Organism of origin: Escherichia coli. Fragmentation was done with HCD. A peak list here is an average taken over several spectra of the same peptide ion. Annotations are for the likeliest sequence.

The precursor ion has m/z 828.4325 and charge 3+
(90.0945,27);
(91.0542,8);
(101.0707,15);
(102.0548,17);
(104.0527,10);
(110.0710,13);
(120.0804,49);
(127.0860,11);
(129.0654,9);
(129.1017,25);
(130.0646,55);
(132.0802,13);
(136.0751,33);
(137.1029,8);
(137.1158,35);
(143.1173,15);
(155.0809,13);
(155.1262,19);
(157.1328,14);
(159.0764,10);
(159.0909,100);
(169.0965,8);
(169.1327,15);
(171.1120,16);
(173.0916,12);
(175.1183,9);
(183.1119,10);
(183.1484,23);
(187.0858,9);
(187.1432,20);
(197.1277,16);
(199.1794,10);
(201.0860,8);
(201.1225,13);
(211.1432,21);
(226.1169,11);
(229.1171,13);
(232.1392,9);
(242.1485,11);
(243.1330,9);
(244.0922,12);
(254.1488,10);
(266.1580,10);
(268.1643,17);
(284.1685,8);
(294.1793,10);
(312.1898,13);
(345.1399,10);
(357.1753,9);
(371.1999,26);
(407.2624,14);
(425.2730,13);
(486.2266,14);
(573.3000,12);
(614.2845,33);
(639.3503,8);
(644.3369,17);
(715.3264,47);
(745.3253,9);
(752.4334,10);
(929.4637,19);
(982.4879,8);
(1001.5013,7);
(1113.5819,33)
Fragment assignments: 155.1262: y1 +K(+8), 284.1685: y2 +E, 371.1999: y3 +S, 486.2266: y4 +D, 614.2845: y6 +GA, 715.3264: y7 +T, 929.4637: y9 +TI, 211.1432: b2 +LP, 425.2730: b4 +LT, 1113.5819: b10, 137.1158: y1-H2O, 266.1580: y2-H2O, 982.4879: y10-H2O, 407.2624: b4-H2O, 752.4334: b7-H2O, 183.1484: a2, 244.0922: internal-GAD, 294.1793: internal-PLT-H2O, 312.1898: internal-PLT, 345.1399: internal-TGAD, 102.0548: immonium E, 104.0527: immonium M, 159.0909: immonium W
Possible peptides:
1) LPLTLMTLDDWALATITGADSEK(+8): fairly high, 90%
Chemical formula: C104[13C]6H179N23[15N]2O37S
Backbone bonds with an ion: 10 of 22
From protein: tRNA-modifying protein YgfZ (ygfZ, P0ADE8)
Residues: 17-39
Order taken from the database: L1-P2, L3-T4, L5-D10, W11-A14, T15-I16, G18-A19